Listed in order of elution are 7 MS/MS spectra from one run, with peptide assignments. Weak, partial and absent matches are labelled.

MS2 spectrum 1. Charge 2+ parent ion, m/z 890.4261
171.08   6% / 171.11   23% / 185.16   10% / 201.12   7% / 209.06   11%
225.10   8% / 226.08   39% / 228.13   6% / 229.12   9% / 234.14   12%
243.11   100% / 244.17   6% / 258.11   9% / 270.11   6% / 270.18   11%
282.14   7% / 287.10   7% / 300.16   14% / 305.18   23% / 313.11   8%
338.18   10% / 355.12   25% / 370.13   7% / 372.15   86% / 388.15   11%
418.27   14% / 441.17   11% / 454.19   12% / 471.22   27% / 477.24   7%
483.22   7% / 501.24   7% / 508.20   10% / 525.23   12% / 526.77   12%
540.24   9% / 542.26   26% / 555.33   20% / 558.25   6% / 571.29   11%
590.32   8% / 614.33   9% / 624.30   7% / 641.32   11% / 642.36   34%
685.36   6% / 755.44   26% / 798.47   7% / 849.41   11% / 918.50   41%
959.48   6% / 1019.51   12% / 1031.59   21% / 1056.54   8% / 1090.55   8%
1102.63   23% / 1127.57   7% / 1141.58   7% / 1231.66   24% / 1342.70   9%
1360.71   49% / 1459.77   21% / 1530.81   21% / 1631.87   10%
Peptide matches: no peptide assigned
Neutral mass: 1778.838 Da

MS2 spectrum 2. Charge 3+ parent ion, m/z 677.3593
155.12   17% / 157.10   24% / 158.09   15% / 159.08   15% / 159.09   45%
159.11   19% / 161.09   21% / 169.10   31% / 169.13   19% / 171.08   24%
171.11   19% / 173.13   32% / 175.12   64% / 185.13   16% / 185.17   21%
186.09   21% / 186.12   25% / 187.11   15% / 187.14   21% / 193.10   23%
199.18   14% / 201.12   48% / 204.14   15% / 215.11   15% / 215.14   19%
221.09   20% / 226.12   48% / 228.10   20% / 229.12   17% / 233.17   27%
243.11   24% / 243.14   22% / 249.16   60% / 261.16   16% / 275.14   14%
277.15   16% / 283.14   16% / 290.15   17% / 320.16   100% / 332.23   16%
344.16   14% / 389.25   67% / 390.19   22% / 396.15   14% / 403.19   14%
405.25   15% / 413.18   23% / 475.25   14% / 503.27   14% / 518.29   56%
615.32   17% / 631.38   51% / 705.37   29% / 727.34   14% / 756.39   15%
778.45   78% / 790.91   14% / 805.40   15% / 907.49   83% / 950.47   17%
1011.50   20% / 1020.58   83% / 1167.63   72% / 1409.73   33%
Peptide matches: {"VGYISTGGGAFLEFLEGKK[+57.0215]": 0.75}
Neutral mass: 2029.056 Da
Annotated peaks:
155.12   17% "none" / 157.10   24% "b2" / 158.09   15% "none" / 159.08   15% "internal TG" / 159.09   45% "none"
159.11   19% "none" / 161.09   21% "none" / 169.10   31% "none" / 169.13   19% "none" / 171.08   24% "none"
171.11   19% "none" / 173.13   32% "internal IS-CO" / 175.12   64% "none" / 185.13   16% "none" / 185.17   21% "none"
186.09   21% "internal GGA" / 186.12   25% "y1-H2O" / 187.11   15% "y1-NH3" / 187.14   21% "none" / 193.10   23% "internal GY-CO"
199.18   14% "none" / 201.12   48% "internal IS" / 204.14   15% "y1" / 215.11   15% "none" / 215.14   19% "internal LE-CO"
221.09   20% "internal GY" / 226.12   48% "none" / 228.10   20% "none" / 229.12   17% "none" / 233.17   27% "internal FL-CO"
243.11   24% "internal GGGA" / 243.14   22% "internal LE" / 249.16   60% "internal YI-CO" / 261.16   16% "internal FL" / 275.14   14% "none"
277.15   16% "internal YI" / 283.14   16% "none" / 290.15   17% "none" / 320.16   100% "b3" / 332.23   16% "y2"
344.16   14% "none" / 389.25   67% "y3" / 390.19   22% "none" / 396.15   14% "none" / 403.19   14% "none"
405.25   15% "none" / 413.18   23% "none" / 475.25   14% "none" / 503.27   14% "none" / 518.29   56% "y4"
615.32   17% "none" / 631.38   51% "y5" / 705.37   29% "y13(2+)" / 727.34   14% "none" / 756.39   15% "none"
778.45   78% "y6" / 790.91   14% "y15-NH3(2+)" / 805.40   15% "none" / 907.49   83% "y7" / 950.47   17% "none"
1011.50   20% "none" / 1020.58   83% "y8" / 1167.63   72% "y9" / 1409.73   33% "y13"

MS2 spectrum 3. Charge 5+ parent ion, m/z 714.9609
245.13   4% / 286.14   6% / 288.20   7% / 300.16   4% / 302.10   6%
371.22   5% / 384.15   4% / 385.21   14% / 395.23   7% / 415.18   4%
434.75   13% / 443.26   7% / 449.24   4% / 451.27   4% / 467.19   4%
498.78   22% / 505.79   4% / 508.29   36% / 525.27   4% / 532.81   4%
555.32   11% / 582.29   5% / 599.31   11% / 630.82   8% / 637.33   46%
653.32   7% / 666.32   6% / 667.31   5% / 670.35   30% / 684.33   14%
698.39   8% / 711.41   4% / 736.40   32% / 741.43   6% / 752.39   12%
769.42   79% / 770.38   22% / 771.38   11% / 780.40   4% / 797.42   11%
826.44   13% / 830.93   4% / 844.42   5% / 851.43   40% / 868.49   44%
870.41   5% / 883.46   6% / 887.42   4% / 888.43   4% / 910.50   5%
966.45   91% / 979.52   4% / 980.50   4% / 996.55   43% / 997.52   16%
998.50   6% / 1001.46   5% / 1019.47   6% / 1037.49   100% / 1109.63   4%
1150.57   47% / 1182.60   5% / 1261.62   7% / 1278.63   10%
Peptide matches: {"AKPDGNTLLMAFDTHAINPFAYK[+57.0215]NLPYDTFK": 0.35}
Neutral mass: 3569.768 Da
Annotated peaks:
245.13   4% "none" / 286.14   6% "none" / 288.20   7% "none" / 300.16   4% "none" / 302.10   6% "none"
371.22   5% "none" / 384.15   4% "none" / 385.21   14% "none" / 395.23   7% "y3" / 415.18   4% "none"
434.75   13% "none" / 443.26   7% "none" / 449.24   4% "none" / 451.27   4% "none" / 467.19   4% "none"
498.78   22% "none" / 505.79   4% "none" / 508.29   36% "none" / 525.27   4% "none" / 532.81   4% "none"
555.32   11% "none" / 582.29   5% "none" / 599.31   11% "none" / 630.82   8% "none" / 637.33   46% "none"
653.32   7% "none" / 666.32   6% "b7-H2O" / 667.31   5% "b7-NH3" / 670.35   30% "none" / 684.33   14% "b7"
698.39   8% "none" / 711.41   4% "none" / 736.40   32% "none" / 741.43   6% "none" / 752.39   12% "none"
769.42   79% "a8" / 770.38   22% "y6" / 771.38   11% "y19(3+)" / 780.40   4% "b8-NH3" / 797.42   11% "b8"
826.44   13% "none" / 830.93   4% "y13(2+)" / 844.42   5% "none" / 851.43   40% "none" / 868.49   44% "none"
870.41   5% "none" / 883.46   6% "y7" / 887.42   4% "none" / 888.43   4% "none" / 910.50   5% "b9"
966.45   91% "none" / 979.52   4% "none" / 980.50   4% "none" / 996.55   43% "none" / 997.52   16% "none"
998.50   6% "none" / 1001.46   5% "none" / 1019.47   6% "none" / 1037.49   100% "none" / 1109.63   4% "none"
1150.57   47% "none" / 1182.60   5% "y9" / 1261.62   7% "none" / 1278.63   10% "b23-H2O(2+)"

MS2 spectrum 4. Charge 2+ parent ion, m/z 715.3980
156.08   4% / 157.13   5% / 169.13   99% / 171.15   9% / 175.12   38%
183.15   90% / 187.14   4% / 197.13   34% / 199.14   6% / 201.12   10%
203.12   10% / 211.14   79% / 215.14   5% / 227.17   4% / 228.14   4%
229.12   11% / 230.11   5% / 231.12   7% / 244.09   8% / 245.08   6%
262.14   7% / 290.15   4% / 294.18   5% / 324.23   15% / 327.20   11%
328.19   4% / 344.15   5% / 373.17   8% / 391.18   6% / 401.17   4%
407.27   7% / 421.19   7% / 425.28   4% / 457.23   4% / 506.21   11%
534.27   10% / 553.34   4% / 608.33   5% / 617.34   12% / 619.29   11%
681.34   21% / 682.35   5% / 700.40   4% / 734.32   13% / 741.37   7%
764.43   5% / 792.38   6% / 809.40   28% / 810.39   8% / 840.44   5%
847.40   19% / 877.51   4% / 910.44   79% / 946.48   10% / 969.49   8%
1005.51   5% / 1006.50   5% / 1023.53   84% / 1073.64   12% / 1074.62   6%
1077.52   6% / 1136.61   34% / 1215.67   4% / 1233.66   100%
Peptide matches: {"PVPLLTQFLMDR": 0.99}
Calculated mass: 1428.7799 Da
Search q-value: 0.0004
Neutral mass: 1428.781 Da
Annotated peaks:
156.08   4% "none" / 157.13   5% "none" / 169.13   99% "a2" / 171.15   9% "none" / 175.12   38% "y1"
183.15   90% "internal PL-CO" / 187.14   4% "internal LT-CO" / 197.13   34% "b2" / 199.14   6% "none" / 201.12   10% "none"
203.12   10% "none" / 211.14   79% "internal PL" / 215.14   5% "internal LT" / 227.17   4% "internal LL" / 228.14   4% "none"
229.12   11% "none" / 230.11   5% "internal TQ" / 231.12   7% "none" / 244.09   8% "none" / 245.08   6% "none"
262.14   7% "none" / 290.15   4% "y2" / 294.18   5% "b3" / 324.23   15% "internal PLL" / 327.20   11% "none"
328.19   4% "none" / 344.15   5% "none" / 373.17   8% "none" / 391.18   6% "none" / 401.17   4% "none"
407.27   7% "b4" / 421.19   7% "y3" / 425.28   4% "internal PLLT" / 457.23   4% "none" / 506.21   11% "none"
534.27   10% "y4" / 553.34   4% "internal PLLTQ" / 608.33   5% "y10-H2O(2+)" / 617.34   12% "y10(2+)" / 619.29   11% "none"
681.34   21% "y5" / 682.35   5% "none" / 700.40   4% "internal PLLTQF" / 734.32   13% "none" / 741.37   7% "none"
764.43   5% "none" / 792.38   6% "y6-NH3" / 809.40   28% "y6" / 810.39   8% "none" / 840.44   5% "none"
847.40   19% "none" / 877.51   4% "none" / 910.44   79% "y7" / 946.48   10% "none" / 969.49   8% "none"
1005.51   5% "y8-H2O" / 1006.50   5% "y8-NH3" / 1023.53   84% "y8" / 1073.64   12% "none" / 1074.62   6% "none"
1077.52   6% "none" / 1136.61   34% "y9" / 1215.67   4% "none" / 1233.66   100% "y10"

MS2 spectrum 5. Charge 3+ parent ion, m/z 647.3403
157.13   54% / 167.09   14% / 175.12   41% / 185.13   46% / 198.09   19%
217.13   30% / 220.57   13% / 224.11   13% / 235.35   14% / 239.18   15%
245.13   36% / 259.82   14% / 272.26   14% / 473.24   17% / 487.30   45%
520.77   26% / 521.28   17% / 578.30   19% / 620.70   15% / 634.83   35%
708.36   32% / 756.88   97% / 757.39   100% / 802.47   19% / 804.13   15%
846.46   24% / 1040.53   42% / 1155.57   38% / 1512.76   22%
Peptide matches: {"LASGVPFLDH[+57.0215]MLDQIAR": 0.70}
Neutral mass: 1938.999 Da
Annotated peaks:
157.13   54% "a2" / 167.09   14% "none" / 175.12   41% "y1" / 185.13   46% "b2" / 198.09   19% "none"
217.13   30% "internal PF-CO" / 220.57   13% "none" / 224.11   13% "none" / 235.35   14% "none" / 239.18   15% "none"
245.13   36% "internal PF" / 259.82   14% "none" / 272.26   14% "none" / 473.24   17% "internal PFLD" / 487.30   45% "y4"
520.77   26% "y8(2+)" / 521.28   17% "none" / 578.30   19% "none" / 620.70   15% "none" / 634.83   35% "y10(2+)"
708.36   32% "y11(2+)" / 756.88   97% "y12(2+)" / 757.39   100% "y12(2+)+i" / 802.47   19% "none" / 804.13   15% "none"
846.46   24% "y7" / 1040.53   42% "y8" / 1155.57   38% "y9" / 1512.76   22% "y12"

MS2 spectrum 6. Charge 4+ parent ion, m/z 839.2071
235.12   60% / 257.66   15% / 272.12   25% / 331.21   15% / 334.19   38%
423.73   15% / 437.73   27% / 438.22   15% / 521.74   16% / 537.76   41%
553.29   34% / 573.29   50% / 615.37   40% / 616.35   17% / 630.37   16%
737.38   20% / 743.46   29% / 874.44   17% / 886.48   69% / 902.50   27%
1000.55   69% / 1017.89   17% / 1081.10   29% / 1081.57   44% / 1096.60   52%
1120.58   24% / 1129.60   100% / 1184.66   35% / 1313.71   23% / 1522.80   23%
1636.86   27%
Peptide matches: {"PHVPAIVGDPLPPQSVIDHAEAIGAELWLVGR": 0.90}
Calculated mass: 3352.7932 Da
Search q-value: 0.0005
Neutral mass: 3352.799 Da
Annotated peaks:
235.12   60% "b2" / 257.66   15% "none" / 272.12   25% "internal VGD" / 331.21   15% "y3" / 334.19   38% "b3"
423.73   15% "none" / 437.73   27% "none" / 438.22   15% "none" / 521.74   16% "none" / 537.76   41% "none"
553.29   34% "internal PAIVGD" / 573.29   50% "none" / 615.37   40% "b6" / 616.35   17% "none" / 630.37   16% "y5"
737.38   20% "none" / 743.46   29% "y6" / 874.44   17% "none" / 886.48   69% "b9" / 902.50   27% "none"
1000.55   69% "y9" / 1017.89   17% "none" / 1081.10   29% "none" / 1081.57   44% "none" / 1096.60   52% "b11"
1120.58   24% "y21-H2O(2+)" / 1129.60   100% "y21(2+)" / 1184.66   35% "y11" / 1313.71   23% "y12" / 1522.80   23% "none"
1636.86   27% "y15"

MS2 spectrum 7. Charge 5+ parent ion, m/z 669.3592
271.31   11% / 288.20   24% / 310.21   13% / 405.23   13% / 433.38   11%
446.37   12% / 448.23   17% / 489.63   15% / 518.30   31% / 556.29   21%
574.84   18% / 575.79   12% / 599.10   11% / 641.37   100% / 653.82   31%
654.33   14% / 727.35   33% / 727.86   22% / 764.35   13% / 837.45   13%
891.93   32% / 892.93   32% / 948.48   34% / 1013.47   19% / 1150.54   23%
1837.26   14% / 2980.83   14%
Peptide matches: {"AQPEGKTNLPVVLVISEIFGVHEHIADIC[+57.0215]R isolated at M+1": 0.60}
Neutral mass: 3341.760 Da (M+1 peak)
Annotated peaks:
271.31   11% "none" / 288.20   24% "none" / 310.21   13% "internal LPV" / 405.23   13% "none" / 433.38   11% "none"
446.37   12% "none" / 448.23   17% "y3" / 489.63   15% "none" / 518.30   31% "none" / 556.29   21% "none"
574.84   18% "none" / 575.79   12% "y9(2+)" / 599.10   11% "none" / 641.37   100% "none" / 653.82   31% "y11(2+)"
654.33   14% "none" / 727.35   33% "y12(2+)" / 727.86   22% "none" / 764.35   13% "none" / 837.45   13% "none"
891.93   32% "y15(2+)" / 892.93   32% "none" / 948.48   34% "y16(2+)" / 1013.47   19% "y8" / 1150.54   23% "y9"
1837.26   14% "none" / 2980.83   14% "none"

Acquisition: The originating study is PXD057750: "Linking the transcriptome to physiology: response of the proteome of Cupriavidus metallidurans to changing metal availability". Source species: Cupriavidus metallidurans CH34. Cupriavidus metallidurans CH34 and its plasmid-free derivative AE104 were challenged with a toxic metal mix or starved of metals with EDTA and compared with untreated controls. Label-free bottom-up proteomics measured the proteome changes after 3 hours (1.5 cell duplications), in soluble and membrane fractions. The enzyme used for digestion was trypsin. Fragmentation by HCD; spectra measured on Orbitrap Exploris 480.